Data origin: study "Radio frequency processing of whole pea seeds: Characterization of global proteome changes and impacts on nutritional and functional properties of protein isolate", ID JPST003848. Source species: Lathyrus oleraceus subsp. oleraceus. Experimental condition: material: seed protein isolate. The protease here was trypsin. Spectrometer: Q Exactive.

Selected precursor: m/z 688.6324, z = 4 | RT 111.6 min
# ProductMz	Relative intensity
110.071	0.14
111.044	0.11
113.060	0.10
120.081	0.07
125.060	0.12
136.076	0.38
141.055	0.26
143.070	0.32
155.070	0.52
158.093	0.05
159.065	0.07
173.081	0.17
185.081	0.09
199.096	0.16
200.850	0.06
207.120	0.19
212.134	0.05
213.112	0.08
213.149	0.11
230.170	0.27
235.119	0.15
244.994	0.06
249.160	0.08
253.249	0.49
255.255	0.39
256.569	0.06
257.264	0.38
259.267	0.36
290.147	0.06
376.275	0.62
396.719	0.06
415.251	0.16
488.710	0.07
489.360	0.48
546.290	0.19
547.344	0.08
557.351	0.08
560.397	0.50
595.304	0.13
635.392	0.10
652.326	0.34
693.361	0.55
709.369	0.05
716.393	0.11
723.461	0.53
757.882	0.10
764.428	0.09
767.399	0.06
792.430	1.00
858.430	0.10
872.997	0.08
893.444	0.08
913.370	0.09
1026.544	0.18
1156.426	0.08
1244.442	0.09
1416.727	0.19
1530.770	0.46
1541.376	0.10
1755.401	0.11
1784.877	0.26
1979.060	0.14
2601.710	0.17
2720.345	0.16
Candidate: (+229.16)-NAMFVPHYNLNANSIIYALK(+229.16)
Confidence: near certain, 99%
Other possibilities: nothing close
Elemental formula: C122[13C]8H201N29[15N]2O32S | Calculated monoisotopic mass: 2750.4984 Da | Mass error: +0.8 ppm | Intensity explained: 52% | Bonds covered: 14 of 19 | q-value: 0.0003 | Precursor neutral mass: 2750.500 Da
What each peak is: 110.071 [imm. H], 120.081 [imm. F], 136.076 [imm. Y], 230.170 [tag ion], 235.119 [internal PH], 376.275 [y1], 415.251 [b2], 489.360 [y2], 546.290 [b3], 560.397 [y3], 595.304 [b8^2+], 652.326 [b9^2+], 693.361 [b4], 723.461 [y4], 764.428 [a5], 792.430 [b5], 858.430 [b13^2+], 1026.544 [b7], 1416.727 [b10], 1530.770 [b11], 1784.877 [b14-H2O]